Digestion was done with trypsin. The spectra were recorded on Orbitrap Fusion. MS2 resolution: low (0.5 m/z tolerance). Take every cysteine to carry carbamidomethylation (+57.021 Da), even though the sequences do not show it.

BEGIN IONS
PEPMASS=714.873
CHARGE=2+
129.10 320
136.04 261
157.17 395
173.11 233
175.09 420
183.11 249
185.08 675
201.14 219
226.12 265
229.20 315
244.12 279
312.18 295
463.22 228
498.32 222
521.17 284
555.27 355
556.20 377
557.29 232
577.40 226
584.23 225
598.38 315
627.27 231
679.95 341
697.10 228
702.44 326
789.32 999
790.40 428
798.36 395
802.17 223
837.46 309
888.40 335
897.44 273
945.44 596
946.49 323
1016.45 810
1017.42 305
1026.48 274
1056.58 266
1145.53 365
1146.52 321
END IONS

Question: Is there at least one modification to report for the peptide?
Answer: No.

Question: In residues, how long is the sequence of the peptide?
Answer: The peptide has 13 residues.

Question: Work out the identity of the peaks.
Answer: 157.17 -> a2 or y1-H2O, 175.09 -> y1, 185.08 -> b2, 312.18 -> y2, 498.32 -> y3, 555.27 -> y4, 702.44 -> y5, 789.32 -> y6, 790.40 -> y6 13C, 888.40 -> y7, 945.44 -> y8, 946.49 -> y8 13C, 1016.45 -> y9, 1017.42 -> y9 13C, 1145.53 -> y10, 1146.52 -> y10 13C

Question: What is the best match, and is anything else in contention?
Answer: {"LAVEAGVSFGWHR": "very high, 99%"}

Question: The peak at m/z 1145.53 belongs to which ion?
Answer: The signal at m/z 1145.53 corresponds to y10, namely the last 10 residues (EAGVSFGWHR), charge 1+.

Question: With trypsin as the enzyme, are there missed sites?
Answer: Missed cleavages: none.